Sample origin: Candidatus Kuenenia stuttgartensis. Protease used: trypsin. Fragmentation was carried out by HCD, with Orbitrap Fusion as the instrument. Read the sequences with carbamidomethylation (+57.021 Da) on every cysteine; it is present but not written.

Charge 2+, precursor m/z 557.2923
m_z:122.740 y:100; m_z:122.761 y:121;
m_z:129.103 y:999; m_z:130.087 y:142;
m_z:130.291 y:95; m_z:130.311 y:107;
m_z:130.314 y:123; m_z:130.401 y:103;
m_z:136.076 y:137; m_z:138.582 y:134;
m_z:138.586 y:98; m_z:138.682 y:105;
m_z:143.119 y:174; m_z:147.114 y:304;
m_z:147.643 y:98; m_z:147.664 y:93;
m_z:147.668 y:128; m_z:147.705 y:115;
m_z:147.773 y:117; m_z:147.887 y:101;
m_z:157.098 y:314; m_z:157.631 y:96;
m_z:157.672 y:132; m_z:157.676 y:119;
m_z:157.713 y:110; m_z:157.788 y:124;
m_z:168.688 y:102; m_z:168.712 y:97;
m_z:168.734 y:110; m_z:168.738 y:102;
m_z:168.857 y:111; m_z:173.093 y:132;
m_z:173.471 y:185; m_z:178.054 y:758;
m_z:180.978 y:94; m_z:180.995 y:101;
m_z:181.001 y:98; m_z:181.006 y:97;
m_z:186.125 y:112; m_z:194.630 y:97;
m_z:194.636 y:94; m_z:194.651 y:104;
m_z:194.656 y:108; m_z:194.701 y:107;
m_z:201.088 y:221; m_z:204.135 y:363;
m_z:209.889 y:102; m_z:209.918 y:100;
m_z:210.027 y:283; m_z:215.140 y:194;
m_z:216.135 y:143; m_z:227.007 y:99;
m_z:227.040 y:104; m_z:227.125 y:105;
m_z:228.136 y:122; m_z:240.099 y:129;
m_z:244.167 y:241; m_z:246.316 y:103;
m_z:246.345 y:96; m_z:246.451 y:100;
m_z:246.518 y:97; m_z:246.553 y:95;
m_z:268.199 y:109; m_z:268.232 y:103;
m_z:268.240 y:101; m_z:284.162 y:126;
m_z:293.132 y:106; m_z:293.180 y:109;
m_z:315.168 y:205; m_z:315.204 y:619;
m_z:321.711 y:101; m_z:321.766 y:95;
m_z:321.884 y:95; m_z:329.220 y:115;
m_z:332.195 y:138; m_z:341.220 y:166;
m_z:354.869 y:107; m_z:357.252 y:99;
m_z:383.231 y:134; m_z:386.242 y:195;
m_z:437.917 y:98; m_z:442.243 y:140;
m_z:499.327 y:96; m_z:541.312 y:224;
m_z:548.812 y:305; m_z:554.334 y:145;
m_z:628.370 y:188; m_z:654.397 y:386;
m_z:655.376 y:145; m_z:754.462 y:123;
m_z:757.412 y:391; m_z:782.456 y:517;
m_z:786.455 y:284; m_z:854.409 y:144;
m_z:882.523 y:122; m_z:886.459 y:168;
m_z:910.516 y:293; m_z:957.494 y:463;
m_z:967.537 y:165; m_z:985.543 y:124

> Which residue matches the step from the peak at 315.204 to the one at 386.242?
The interval measures 71.038 and matches alanine (A), residue mass 71.037.

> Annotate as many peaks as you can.
147.114 [y1] | 315.204 [y3] | 386.242 [y4] | 499.327 [y5] | 628.370 [y6] | 757.412 [y7] | 886.459 [y8] | 957.494 [y9] | 157.098 [b2] | 228.136 [b3] | 130.087 [y1-NH3] | 129.103 [a2]

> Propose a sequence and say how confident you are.
GVAEEELAPAK
Match confidence: almost certain

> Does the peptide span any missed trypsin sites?
No missed cleavages.

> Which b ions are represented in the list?
b2 and b3.